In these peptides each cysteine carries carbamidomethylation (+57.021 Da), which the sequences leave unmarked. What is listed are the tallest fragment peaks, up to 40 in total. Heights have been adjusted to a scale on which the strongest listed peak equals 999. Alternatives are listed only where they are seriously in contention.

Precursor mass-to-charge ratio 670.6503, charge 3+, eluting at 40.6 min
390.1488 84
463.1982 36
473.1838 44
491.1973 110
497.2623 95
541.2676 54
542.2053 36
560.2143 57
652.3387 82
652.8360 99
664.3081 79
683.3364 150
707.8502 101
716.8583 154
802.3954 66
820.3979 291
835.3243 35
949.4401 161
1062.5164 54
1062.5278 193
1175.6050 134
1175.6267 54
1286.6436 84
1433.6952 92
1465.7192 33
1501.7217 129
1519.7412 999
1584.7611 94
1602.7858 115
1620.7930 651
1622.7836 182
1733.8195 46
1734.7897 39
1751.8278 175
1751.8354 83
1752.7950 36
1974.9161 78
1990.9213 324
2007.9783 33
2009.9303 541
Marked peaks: 497.2623 = y4 | 683.3364 = y5 +W | 820.3979 = y6 +H | 949.4401 = y7 +E | 1062.5278 = y8 +L | 1175.6050 = y9 +L | 652.3387 = y10 2+ +Q | 716.8583 = y11 2+ +E | 1519.7412 = y12 +S | 1620.7930 = y13 +T | 1751.8278 = y14 +M | 390.1488 = b3 +(-17.03)-QFM | 491.1973 = b4 +T | 835.3243 = b7 +SEQ | 664.3081 = b11 2+ | 1286.6436 = y10-NH3 | 707.8502 = y11-H2O 2+ | 1501.7217 = y12-H2O | 1602.7858 = y13-H2O | 802.3954 = y13-NH3 2+ | 1733.8195 = y14-H2O | 1734.7897 = y14-NH3 | 473.1838 = b4-H2O | 560.2143 = b5-H2O | 463.1982 = a4 | 2009.9303 = p | 652.8360 = y10 2+ M+1
Proposed peptide: (-17.03)-QFMTSEQLLEHWQGHR, near certain, 99%
Modifications: cyclisation to pyroglutamate on the N-terminus | Molecular formula: C89H128N26O26S | Calculated mass: 2008.9214 Da | Share of listed intensity explained: 80% | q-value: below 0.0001 | From protein: Damage-inducible protein DinB (D1632_06835, A0A3M7LCU8) | Protein positions: 10-25 | Precursor neutral mass: 2008.929 Da | Order not shown by the fragments: Q1-F2, Q13-R16

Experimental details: Organism(s): Chryseobacterium nematophagum. Experimental condition: material: culture supernatant (secreted proteins); genotype: wild type; time: overnight culture; extract: TCA precipitation. The enzyme used for digestion was trypsin. The peptides were measured on timsTOF HT.